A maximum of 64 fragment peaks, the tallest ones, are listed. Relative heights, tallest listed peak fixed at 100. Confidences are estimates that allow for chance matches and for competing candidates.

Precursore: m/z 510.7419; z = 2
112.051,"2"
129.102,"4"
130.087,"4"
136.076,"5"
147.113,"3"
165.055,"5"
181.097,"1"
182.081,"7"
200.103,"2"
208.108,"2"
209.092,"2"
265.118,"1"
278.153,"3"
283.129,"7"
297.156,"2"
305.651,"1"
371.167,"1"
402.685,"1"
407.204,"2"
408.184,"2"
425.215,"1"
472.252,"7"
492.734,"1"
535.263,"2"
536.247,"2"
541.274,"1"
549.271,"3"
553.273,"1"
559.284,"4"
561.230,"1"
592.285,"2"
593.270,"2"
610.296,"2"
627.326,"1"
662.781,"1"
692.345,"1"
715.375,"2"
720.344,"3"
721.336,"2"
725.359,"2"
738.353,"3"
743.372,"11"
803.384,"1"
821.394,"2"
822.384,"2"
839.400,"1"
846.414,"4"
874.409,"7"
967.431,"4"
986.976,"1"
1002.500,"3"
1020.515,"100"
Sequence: QPAQQGQTY
Confidence in the match: near certain
Mods: none
Molecular formula: C43H65N13O16
Error: +2.0 ppm
Share of listed intensity explained: 25%
Cleavages seen: 6 of 8
Protein match: AT-rich interactive domain-containing protein 2 (ARID2, Q68CP9)
Location: 931-939
Protein's organism: Homo sapiens
Observed mass: 1019.469 Da
Residues whose order the peaks leave open: Q1-A3
Matched peaks: 182.081: y_1, 283.129: y_2, 874.409: y_8-H2O, 136.076: imm(Y), 738.353: b_7, 720.344: b_7-H2O, 610.296: b_6, 592.285: b_6-H2O, 209.092: b_2-NH3, 821.394: b_8-H2O, 536.247: b_5-NH3, 535.263: b_5-H2O, 593.270: b_6-NH3, 407.204: b_4-H2O, 297.156: b_3, 408.184: b_4-NH3, 208.108: b_2-H2O, 265.118: y_2-H2O, 553.273: b_5, 839.400: b_8, 425.215: b_4

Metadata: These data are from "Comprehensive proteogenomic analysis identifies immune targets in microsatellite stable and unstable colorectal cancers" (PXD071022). Source species: Homo sapiens. Sample conditions: material: primary tumor tissue (sigmoid colon); clinical group: colon adenocarcinoma; extract: HLA class I peptides (W6/32 immunoprecipitation). No protease was used to prepare these peptides. Instrument | Orbitrap Ascend.